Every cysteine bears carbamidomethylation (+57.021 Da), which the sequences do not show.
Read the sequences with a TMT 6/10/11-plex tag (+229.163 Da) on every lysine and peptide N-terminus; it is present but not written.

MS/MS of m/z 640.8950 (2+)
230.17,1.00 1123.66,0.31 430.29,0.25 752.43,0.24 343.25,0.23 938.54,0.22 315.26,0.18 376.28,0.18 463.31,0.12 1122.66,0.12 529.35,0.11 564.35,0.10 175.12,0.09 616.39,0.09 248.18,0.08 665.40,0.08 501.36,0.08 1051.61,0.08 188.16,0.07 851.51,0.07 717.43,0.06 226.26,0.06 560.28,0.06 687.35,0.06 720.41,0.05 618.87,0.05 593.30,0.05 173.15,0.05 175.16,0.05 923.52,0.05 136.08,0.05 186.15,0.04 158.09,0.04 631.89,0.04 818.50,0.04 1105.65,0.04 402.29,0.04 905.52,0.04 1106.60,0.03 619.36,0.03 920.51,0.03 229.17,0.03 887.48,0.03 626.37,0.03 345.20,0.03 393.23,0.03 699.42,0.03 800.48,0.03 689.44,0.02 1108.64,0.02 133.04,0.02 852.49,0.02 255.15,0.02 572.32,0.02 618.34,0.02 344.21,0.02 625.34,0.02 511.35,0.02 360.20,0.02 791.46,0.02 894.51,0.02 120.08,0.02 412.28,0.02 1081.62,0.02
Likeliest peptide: LSVSTTSK 0.99
Modified residues: only the fixed ones
Theoretical neutral mass: 1279.7753 Da
Precursor mass error: +0.1 ppm
Neutral mass: 1279.775 Da
Residues the ladder does not order: none
Peak assignments: 230.17 -> intact tag, 315.26 -> a1, 343.25 -> b1, 376.28 -> y1, 402.29 -> a2, 412.28 -> b2-H2O, 430.29 -> b2, 463.31 -> y2, 501.36 -> a3, 511.35 -> b3-H2O, 529.35 -> b3, 564.35 -> y3, 616.39 -> b4, 631.89 -> prec-H2O 2+, 665.40 -> y4, 689.44 -> a5, 699.42 -> b5-H2O, 717.43 -> b5, 752.43 -> y5, 800.48 -> b6-H2O, 851.51 -> y6, 905.52 -> b7, 938.54 -> y7

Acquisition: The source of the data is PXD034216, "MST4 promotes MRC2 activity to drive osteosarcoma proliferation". The biological source of the sample is Homo sapiens. Proteins were proteolysed with trypsin. How were the spectra acquired? On Orbitrap Fusion, using HCD.